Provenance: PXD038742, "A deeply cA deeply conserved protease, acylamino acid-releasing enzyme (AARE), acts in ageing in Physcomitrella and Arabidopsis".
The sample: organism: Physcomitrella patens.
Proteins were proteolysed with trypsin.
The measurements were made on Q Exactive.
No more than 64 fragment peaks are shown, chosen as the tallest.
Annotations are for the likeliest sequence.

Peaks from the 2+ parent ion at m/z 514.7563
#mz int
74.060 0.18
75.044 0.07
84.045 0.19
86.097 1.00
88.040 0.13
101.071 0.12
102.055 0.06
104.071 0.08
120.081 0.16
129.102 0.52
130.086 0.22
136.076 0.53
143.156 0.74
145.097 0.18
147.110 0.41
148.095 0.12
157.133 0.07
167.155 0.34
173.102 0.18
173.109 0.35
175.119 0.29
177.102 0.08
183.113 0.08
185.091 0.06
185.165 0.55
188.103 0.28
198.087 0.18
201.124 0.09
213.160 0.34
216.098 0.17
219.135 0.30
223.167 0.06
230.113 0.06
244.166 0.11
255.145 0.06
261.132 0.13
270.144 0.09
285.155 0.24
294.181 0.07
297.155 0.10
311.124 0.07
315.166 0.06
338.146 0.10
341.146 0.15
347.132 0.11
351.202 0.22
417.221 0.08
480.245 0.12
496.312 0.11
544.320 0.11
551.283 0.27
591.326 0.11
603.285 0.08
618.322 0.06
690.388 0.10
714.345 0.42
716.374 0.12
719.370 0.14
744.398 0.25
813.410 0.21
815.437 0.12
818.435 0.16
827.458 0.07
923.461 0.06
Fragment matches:
m/z 147.110: y1
m/z 294.181: y2
m/z 351.202: y3
m/z 480.245: y4
m/z 551.283: y5
m/z 714.345: y6
m/z 813.410: y7
m/z 216.098: b2
m/z 315.166: b3
m/z 129.102: y1-H2O
m/z 130.086: y1-NH3
m/z 198.087: b2-H2O
m/z 297.155: b3-H2O
m/z 188.103: a2
m/z 74.060: imm. T
m/z 84.045: imm. E-H2O
m/z 102.055: imm. E
m/z 120.081: imm. F
m/z 136.076: imm. Y
Sequence: NTVYAEGFK - 0.99
PTMs: none | Molecular formula: C47H69N11O15 | Error: +0.6 ppm